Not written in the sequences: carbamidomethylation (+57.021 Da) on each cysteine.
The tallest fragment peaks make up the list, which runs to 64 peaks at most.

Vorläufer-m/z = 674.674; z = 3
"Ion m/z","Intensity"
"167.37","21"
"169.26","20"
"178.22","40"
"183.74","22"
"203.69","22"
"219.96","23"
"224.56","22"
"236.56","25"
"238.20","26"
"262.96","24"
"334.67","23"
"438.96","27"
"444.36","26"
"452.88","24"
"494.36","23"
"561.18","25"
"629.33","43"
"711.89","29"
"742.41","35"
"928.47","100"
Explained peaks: y5+ = 629.33, y6+ = 742.41, y8+ = 928.47, b6-H2O++ = 334.67
First choice: RKGQESFNFGELFAYTK
Certainty: about even, 60%
Not ruled out: none in contention
Measured neutral mass: 2021.000 Da

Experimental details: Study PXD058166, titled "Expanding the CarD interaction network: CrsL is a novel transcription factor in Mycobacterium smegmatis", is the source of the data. Organism: Mycolicibacterium smegmatis. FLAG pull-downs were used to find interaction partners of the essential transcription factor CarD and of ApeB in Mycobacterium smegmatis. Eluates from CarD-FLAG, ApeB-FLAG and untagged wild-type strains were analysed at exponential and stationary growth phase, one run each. Sample conditions: material: cells; genotype: wild type (untagged); time: stationary phase (24 h); medium: Middlebrook 7H9 with 0.2% glycerol and 0.05% Tween 80; extract: anti-FLAG immunoprecipitation eluate. Proteolysis: trypsin. Measured on Orbitrap Fusion Lumos (HCD).